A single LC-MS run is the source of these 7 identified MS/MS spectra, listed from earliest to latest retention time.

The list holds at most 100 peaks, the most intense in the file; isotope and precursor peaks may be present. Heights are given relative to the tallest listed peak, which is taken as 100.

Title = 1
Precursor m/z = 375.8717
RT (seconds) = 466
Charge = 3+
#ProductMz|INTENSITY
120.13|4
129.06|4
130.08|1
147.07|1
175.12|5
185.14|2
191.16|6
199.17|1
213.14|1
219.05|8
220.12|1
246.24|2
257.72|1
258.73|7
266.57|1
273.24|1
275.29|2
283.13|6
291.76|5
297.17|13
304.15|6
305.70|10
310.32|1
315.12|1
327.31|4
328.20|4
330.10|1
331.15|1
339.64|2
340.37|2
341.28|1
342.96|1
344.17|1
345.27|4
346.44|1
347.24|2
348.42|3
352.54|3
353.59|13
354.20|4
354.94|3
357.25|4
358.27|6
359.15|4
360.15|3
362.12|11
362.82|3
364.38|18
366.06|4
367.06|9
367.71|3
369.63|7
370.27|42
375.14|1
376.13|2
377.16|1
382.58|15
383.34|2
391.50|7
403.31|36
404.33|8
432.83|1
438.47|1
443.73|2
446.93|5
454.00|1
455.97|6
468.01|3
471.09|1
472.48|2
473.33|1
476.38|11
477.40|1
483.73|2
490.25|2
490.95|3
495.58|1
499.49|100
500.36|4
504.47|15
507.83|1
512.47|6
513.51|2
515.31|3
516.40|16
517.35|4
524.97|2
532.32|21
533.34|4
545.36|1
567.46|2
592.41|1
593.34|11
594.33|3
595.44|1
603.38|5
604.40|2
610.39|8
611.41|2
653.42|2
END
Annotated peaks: 175.12 [y1], 304.15 [y2], 403.31 [y3], 516.40 [y4], 499.49 [y8(2+)], 345.27 [b3], 610.39 [b5], 305.70 [b5(2+)], 362.12 [b6(2+)], 476.38 [b8(2+)], 593.34 [b5-17], 370.27 [prec-18(3+)], 404.33 [y3 M+1], 517.35 [y4 M+1], 594.33 [b5-17 M+1], 611.41 [b5 M+1]
Candidates:
1. KSEQHIVER: 0.99
Precursor error: -0.5 ppm

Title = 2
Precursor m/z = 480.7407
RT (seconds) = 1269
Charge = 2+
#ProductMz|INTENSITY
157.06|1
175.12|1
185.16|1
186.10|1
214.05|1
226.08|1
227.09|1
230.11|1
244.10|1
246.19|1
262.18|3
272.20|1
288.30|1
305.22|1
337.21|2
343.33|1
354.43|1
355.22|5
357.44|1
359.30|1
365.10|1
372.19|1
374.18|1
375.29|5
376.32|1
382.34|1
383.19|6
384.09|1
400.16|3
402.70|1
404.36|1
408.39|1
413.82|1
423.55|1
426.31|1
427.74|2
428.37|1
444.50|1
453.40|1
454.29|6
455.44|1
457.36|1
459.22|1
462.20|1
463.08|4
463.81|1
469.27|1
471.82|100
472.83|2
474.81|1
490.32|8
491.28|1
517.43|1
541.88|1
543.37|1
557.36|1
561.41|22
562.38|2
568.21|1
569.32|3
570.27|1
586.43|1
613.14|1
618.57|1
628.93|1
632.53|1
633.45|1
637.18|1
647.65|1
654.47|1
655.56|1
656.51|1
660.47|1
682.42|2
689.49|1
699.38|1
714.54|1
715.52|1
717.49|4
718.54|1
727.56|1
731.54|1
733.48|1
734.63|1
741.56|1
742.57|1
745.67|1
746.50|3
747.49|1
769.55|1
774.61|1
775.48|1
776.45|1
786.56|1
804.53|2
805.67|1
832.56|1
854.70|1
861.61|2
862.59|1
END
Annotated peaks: 262.18 [y2], 375.29 [y3], 490.32 [y4], 561.41 [y5], 717.49 [y7], 400.16 [b4], 383.19 [b4-17], 454.29 [b5-17], 569.32 [b6-17], 471.82 [prec-18(2+)], 376.32 [y3 M+1], 384.09 [b4-17 M+1], 455.44 [b5-17 M+1], 491.28 [y4 M+1], 562.38 [y5 M+1], 570.27 [b6-17 M+1], 718.54 [y7 M+1]
Candidates:
1. QDGVADISR: 0.99
Precursor error: -0.4 ppm

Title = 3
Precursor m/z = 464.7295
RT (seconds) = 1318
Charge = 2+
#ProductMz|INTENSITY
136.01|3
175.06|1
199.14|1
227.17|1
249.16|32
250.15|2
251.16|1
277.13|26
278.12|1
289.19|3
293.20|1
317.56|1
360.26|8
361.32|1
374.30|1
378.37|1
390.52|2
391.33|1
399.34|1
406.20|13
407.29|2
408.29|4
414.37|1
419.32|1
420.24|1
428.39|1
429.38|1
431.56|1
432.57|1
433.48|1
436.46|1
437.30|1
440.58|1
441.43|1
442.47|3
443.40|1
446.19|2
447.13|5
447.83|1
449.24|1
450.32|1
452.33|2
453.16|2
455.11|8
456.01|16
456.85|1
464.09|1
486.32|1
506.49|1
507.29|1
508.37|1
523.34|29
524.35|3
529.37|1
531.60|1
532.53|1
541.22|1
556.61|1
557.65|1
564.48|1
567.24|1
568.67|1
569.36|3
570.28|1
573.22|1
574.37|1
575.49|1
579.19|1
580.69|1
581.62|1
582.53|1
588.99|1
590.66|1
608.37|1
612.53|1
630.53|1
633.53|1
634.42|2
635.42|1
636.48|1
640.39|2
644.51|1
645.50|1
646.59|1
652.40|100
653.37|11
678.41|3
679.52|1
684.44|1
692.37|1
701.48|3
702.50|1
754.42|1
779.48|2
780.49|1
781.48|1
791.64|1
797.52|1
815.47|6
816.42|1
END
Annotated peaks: 289.19 [y2], 360.26 [y3], 523.34 [y4], 652.40 [y5], 815.47 [y6], 408.29 [y6(2+)], 277.13 [b2], 406.20 [b3], 569.36 [b4], 634.42 [y5-18], 249.16 [a2], 456.01 [prec-18(2+)], 136.01 [imm. Y], 361.32 [y3 M+1], 407.29 [b3 M+1], 524.35 [y4 M+1], 570.28 [b4 M+1], 635.42 [y5-18 M+1], 653.37 [y5 M+1], 816.42 [y6 M+1]
Candidates:
1. LYEYANR: 0.99
Precursor error: -0.6 ppm

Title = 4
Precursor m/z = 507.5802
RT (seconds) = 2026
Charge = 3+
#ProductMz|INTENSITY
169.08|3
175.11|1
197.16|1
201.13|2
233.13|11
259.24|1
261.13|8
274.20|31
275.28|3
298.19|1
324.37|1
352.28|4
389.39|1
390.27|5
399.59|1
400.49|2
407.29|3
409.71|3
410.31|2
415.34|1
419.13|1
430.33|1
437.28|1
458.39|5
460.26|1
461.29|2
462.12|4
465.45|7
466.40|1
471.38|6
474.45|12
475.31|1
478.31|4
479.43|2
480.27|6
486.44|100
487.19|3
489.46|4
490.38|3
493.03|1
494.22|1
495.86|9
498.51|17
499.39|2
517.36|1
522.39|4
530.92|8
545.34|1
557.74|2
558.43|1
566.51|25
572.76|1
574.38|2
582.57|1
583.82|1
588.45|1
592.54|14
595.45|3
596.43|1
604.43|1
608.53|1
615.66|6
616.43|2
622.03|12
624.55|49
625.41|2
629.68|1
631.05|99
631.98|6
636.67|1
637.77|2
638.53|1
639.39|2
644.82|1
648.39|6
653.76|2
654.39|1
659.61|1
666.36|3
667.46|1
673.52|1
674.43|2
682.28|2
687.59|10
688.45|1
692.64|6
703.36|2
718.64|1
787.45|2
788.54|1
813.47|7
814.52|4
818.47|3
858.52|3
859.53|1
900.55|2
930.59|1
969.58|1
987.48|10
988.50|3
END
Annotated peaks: 274.20 [y2], 474.45 [y8(2+)], 530.92 [y9(2+)], 566.51 [y10(2+)], 631.05 [y11(2+)], 687.59 [y12(2+)], 261.13 [b2], 390.27 [b3], 461.29 [b4], 624.55 [b11(2+)], 622.03 [y11-18(2+)], 233.13 [a2]
Candidates:
1. M[Oxidation]IEALEDADKDVR: 0.99
Precursor error: -0.0 ppm

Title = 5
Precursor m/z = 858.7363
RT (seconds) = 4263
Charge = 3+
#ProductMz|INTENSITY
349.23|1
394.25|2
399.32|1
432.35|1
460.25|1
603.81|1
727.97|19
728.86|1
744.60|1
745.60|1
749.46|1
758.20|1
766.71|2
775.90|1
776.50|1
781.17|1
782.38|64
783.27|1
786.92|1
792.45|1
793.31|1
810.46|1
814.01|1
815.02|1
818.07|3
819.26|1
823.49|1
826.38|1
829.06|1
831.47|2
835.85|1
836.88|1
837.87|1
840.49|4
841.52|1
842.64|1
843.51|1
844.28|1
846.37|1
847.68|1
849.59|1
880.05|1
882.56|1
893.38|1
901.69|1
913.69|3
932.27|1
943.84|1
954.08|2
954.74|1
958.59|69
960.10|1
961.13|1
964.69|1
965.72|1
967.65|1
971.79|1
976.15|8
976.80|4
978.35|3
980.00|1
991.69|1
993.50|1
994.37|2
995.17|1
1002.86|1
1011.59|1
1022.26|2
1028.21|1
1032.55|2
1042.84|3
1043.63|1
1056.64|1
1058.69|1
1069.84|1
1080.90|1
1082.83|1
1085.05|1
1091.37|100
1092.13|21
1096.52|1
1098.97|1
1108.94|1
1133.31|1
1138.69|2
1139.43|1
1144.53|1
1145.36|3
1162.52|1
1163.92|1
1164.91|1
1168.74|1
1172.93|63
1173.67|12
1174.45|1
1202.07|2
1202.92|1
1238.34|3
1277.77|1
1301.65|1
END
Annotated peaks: 913.69 [y15(2+)], 978.35 [y16(2+)], 1042.84 [y17(2+)], 1091.37 [y18(2+)], 727.97 [y18(3+)], 1172.93 [y19(2+)], 782.38 [y19(3+)], 1238.34 [y20(2+)], 394.25 [b3]
Candidates:
1. VMYPEEFEDLDLEKEGNEIFK: 0.90
Precursor error: -0.5 ppm

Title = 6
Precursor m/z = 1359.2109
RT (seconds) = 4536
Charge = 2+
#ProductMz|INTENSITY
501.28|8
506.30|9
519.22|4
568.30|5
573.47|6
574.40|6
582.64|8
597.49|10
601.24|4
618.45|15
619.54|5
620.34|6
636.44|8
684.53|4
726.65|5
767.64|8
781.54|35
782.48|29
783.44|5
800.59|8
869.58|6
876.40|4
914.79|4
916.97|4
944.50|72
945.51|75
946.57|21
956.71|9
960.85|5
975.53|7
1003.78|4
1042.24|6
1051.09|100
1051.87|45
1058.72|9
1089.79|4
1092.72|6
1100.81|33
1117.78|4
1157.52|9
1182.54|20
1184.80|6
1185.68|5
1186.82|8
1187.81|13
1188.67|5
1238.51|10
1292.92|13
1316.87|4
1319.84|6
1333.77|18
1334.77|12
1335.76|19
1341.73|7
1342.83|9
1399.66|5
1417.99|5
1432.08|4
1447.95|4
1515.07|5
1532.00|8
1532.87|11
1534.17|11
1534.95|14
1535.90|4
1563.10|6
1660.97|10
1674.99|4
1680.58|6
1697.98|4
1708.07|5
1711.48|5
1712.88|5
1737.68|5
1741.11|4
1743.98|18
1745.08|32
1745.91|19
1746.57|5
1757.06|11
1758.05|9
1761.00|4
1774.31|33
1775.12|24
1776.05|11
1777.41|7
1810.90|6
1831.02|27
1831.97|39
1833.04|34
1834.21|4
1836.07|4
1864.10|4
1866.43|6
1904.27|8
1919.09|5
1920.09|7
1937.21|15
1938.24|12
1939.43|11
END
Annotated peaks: 597.49 [y5], 684.53 [y6], 781.54 [y7], 944.50 [y8], 1186.82 [y10], 1333.77 [y11], 767.64 [y13(2+)], 1743.98 [y15], 1831.02 [y16], 1238.51 [y22(2+)], 618.45 [b5], 1184.80 [b11], 1532.00 [b14], 1660.97 [b15], 1937.21 [b17], 501.28 [b4-18], 869.58 [b8-18], 956.71 [b9-18], 1919.09 [b17-18], 619.54 [b5 M+1], 1185.68 [b11 M+1], 1334.77 [y11 M+1], 1938.24 [b17 M+1]
Candidates:
1. ELLYVPTASPISIFEIYPSGYVMK: 0.99
Precursor error: -0.0 ppm

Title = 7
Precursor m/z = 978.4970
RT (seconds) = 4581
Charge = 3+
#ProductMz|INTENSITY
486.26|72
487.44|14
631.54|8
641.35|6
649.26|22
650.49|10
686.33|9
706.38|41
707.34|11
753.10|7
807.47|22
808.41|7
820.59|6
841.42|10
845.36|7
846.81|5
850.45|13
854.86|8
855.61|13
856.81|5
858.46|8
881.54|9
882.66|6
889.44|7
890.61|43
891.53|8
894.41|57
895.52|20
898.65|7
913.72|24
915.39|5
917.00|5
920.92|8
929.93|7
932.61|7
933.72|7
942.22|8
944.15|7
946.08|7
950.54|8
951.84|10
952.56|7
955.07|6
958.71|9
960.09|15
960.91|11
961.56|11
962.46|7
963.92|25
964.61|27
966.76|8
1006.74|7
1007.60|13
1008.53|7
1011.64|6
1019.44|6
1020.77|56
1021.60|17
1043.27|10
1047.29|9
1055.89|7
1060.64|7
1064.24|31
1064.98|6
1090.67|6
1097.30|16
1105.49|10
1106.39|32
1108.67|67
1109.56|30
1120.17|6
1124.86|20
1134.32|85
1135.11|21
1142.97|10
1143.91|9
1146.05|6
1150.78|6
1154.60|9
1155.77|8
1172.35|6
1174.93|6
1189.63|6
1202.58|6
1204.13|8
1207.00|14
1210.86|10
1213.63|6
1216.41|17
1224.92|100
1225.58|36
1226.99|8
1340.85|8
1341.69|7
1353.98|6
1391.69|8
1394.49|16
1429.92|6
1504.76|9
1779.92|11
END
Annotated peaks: 486.26 [y4], 649.26 [y5], 706.38 [y6], 807.47 [y7], 894.41 [y8], 1007.60 [y9], 1154.60 [y10], 1225.58 [y11], 913.72 [y17(2+)], 1043.27 [y19(2+)], 1124.86 [y20(2+)], 686.33 [b7], 1108.67 [b10], 1391.69 [b13], 1504.76 [b14], 753.10 [b14(2+)], 854.86 [b16(2+)], 1779.92 [b17], 890.61 [b17(2+)], 963.92 [b18(2+)], 1020.77 [b19(2+)], 1064.24 [b20(2+)], 1142.97 [b22(2+)], 1224.92 [b23(2+)], 1394.49 [b26(2+)], 881.54 [b17-18(2+)], 955.07 [b18-18(2+)], 1011.64 [b19-18(2+)], 1105.49 [b21-18(2+)], 1134.32 [b22-18(2+)], 487.44 [y4 M+1], 707.34 [y6 M+1], 808.41 [y7 M+1], 895.52 [y8 M+1], 1008.53 [y9 M+1], 1109.56 [b10 M+1], 1155.77 [y10 M+1]
Candidates:
1. VGAPLFTYMQPGEIFGAFLSTGYPELK: 0.99
Precursor error: -1.0 ppm

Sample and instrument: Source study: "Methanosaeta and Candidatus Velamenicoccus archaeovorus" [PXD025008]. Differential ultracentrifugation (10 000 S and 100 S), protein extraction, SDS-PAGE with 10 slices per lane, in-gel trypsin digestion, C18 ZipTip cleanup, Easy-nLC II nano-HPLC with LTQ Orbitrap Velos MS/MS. Sample details: run type: fraction series; organism: Methanosaeta and Candidatus Velamenicoccus archaeovorus (enrichment culture); material: cells; medium: methanogenic medium with limonene as carbon source; fraction: gel slice 10. Enzyme: trypsin. Instrument: LTQ Orbitrap Velos, CID. Fragment tolerance: 0.5 m/z.